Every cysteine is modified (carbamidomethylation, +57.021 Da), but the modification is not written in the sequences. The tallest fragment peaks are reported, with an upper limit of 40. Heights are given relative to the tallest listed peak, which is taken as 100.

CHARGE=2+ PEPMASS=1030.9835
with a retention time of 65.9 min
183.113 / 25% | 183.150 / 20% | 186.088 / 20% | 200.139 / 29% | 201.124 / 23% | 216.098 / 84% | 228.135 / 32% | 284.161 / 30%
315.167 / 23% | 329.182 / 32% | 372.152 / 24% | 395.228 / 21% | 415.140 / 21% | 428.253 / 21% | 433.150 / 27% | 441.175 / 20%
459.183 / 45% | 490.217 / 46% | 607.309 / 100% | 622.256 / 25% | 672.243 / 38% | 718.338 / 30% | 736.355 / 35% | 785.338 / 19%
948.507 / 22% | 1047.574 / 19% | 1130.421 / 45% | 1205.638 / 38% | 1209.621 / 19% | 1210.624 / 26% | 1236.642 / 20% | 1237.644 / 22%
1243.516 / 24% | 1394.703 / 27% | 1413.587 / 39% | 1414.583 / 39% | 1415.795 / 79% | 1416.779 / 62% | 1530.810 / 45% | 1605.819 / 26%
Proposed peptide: ADGQSPSENEDISTIVTNIA - 60%
What each peak is: 216.098 [a(3)], 315.167 [int. VTN], 329.182 [int. TNI], 372.152 [b(4)], 428.253 [int. IVTN], 441.175 [b(5)-H2O], 459.183 [b(5)], 672.243 [int. PSENED], 1130.421 [b(11)], 1243.516 [b(12)], 1413.587 [b(14)-H2O], 1414.583 [b(14)-NH3]

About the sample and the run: enzyme=trypsin. Fragmentation by HCD.